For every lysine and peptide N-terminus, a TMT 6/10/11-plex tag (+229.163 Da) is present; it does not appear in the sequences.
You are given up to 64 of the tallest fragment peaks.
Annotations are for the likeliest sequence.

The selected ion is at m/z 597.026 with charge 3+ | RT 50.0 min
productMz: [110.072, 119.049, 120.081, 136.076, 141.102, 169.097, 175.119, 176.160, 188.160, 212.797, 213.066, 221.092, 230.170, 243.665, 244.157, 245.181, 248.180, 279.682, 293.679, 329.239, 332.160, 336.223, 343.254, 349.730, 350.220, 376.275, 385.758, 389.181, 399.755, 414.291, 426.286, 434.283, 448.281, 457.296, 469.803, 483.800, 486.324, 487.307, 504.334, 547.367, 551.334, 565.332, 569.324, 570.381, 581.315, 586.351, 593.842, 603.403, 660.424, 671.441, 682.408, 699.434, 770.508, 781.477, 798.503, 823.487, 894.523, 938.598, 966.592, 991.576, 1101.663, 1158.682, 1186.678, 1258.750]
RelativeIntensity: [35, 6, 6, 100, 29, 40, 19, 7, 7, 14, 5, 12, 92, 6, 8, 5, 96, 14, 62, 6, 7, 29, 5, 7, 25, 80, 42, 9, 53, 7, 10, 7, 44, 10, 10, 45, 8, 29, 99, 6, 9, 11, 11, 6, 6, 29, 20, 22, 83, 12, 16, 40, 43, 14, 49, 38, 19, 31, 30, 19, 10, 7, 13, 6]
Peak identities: 136.076 [immonium Y], 141.102 [internal PA-CO], 169.097 [internal PA], 221.092 [internal YG], 230.170 [tag ion], 244.157 [y2-NH3 2+], 293.679 [b3 2+], 332.160 [internal PAY], 350.220 [b4 2+], 376.275 [y1], 389.181 [internal PAYG], 399.755 [b5 2+], 448.281 [b6 2+], 483.800 [b7 2+], 486.324 [y2-H2O], 487.307 [y2-NH3], 504.334 [y2], 565.332 [b8 2+], 569.324 [b3-NH3], 586.351 [b3], 593.842 [b9 2+], 603.403 [y3], 660.424 [y4], 671.441 [a4], 682.408 [b4-NH3], 699.434 [b4], 770.508 [a5], 781.477 [b5-NH3], 798.503 [b5], 823.487 [y5], 894.523 [y6], 938.598 [a7], 966.592 [b7], 991.576 [y7], 1158.682 [a9], 1186.678 [b9]
Likeliest peptide: RAELVPAYGVQK
Probability correct: 99%
Also possible: -
Modifications: only the fixed ones
Elemental formula: C76[13C]8H139N19[15N]2O21
Calculated monoisotopic mass: 1788.0663 Da
Source protein: Growth hormone inducible transmembrane protein (GHITM, K9K4F5)
Protein positions: 301-312
Protein's organism: Equus caballus
Observed mass: 1788.056 Da

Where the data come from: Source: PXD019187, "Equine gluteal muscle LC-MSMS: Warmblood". Organism of origin: Equus caballus. The protease used was trypsin. Analysis was carried out on Q Exactive HF.